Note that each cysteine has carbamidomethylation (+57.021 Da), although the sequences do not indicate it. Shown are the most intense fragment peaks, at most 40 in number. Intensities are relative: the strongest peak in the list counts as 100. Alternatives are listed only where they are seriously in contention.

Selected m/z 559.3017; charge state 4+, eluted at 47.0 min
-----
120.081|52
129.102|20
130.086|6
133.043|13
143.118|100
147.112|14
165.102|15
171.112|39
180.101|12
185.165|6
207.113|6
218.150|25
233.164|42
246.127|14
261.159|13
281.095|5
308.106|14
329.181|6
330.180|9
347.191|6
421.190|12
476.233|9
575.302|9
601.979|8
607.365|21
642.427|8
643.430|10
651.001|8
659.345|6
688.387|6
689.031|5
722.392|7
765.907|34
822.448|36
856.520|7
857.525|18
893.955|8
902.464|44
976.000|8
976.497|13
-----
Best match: AVLFCLSDDKRQIIVEEAK
Confidence in the match: 0.99
PTMs: only the fixed ones
Mass error: +0.0 ppm
Intensity explained: 83%
Bonds covered: 13 of 18
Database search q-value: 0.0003
From protein: Cofilin-2 (CFL2, Q9Y281)
Position in protein: 35-53
Precursor neutral mass: 2233.178 Da
Residues whose order the peaks leave open: A1-V2, K10-I13
Fragment ions: y1 = 147.11, y2 = 218.15, y3 = 347.19, y4 = 476.23, y5 = 575.30, y6 = 688.39, y10++ = 607.37, y12++ = 722.39, y13++ = 765.91, y14++ = 822.45, y15++ = 902.46, y15+++ = 601.98, y16++ = 976.00, y16+++ = 651.00, b2 = 171.11, y1-H2O = 129.10, y1-NH3 = 130.09, y3-H2O = 329.18, y15-NH3++ = 893.96, a2 = 143.12, int(LF-CO) = 233.16, int(LF) = 261.16, int(FC) = 308.11, int(LFC) = 421.19, imm(F) = 120.08, imm(C(cam)) = 133.04, y16++ isotope = 976.50

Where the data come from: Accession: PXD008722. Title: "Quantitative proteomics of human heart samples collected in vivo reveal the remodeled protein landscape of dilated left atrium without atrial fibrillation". The sample comes from Homo sapiens. The digest was prepared with trypsin. Instrument: Q Exactive, HCD.